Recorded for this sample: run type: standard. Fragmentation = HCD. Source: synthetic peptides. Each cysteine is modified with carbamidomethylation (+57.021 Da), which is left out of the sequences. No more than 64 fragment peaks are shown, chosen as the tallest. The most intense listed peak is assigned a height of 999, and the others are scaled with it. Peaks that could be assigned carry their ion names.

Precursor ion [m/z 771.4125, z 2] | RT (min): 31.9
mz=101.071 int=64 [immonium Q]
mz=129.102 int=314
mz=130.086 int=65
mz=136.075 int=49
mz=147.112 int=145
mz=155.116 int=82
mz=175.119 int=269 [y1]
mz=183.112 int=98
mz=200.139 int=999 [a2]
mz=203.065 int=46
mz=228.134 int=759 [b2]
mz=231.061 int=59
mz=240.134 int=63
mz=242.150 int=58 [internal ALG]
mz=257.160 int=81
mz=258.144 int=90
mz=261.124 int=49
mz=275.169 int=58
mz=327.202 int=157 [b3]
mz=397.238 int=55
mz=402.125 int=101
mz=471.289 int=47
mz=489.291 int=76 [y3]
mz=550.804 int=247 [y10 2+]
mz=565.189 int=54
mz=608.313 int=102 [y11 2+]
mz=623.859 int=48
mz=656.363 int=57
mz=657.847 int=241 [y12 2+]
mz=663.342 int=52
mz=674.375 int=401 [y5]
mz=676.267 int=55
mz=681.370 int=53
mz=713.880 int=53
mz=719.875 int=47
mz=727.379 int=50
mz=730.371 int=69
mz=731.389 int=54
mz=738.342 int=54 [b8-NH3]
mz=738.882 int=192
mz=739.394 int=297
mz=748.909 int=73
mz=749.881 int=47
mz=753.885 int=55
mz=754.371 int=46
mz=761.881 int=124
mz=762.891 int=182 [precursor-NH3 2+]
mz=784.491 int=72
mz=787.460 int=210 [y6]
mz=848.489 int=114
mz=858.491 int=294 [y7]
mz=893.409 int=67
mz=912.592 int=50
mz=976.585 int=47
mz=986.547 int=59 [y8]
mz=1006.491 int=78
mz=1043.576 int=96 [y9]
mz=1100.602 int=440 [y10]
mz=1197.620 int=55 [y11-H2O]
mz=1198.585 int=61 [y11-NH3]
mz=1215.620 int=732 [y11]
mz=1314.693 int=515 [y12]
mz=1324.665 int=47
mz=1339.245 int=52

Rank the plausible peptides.
1. NIVDGGQALGQWKR (0.99)

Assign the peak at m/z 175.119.
The peak at m/z 175.119 belongs to y1, i.e. the last residue (R), charge 1+.